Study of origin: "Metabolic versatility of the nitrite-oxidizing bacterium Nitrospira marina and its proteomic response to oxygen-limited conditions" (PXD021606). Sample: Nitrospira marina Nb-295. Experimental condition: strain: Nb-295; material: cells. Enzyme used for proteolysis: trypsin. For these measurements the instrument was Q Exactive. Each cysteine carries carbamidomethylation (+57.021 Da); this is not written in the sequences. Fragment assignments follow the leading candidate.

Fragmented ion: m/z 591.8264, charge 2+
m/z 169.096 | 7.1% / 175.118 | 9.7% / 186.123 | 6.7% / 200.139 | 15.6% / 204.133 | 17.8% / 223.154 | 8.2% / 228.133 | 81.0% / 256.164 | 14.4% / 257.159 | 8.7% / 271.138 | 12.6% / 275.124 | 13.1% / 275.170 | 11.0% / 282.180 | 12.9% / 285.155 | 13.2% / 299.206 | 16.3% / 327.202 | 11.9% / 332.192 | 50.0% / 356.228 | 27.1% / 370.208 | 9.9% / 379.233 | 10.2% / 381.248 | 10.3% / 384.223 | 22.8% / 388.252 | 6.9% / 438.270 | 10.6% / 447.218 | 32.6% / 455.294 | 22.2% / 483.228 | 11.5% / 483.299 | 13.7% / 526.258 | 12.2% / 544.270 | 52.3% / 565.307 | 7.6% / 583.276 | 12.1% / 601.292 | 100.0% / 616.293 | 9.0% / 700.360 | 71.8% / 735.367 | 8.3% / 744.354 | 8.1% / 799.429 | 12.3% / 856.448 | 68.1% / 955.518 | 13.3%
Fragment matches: 186.123: y2-H2O; 200.139: a3; 204.133: y2; 228.133: b3; 256.164: internal VGV; 257.159: y3-H2O; 275.170: y3; 299.206: a4; 327.202: b4; 332.192: y4; 356.228: a5; 384.223: b5; 447.218: y5; 544.270: y6; 601.292: y7; 700.360: y8; 799.429: y9; 856.448: y10; 955.518: y11
Possible sequences:
1. GGIVGVVGPN(+0.98)GAGK (0.99)
PTMs: deamidation on N10
Calculated monoisotopic mass: 1181.6404 Da
Explained intensity: 73%
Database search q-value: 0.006
Precursor neutral mass: 1181.638 Da
Order not shown by the fragments: G1-I3, G13-K14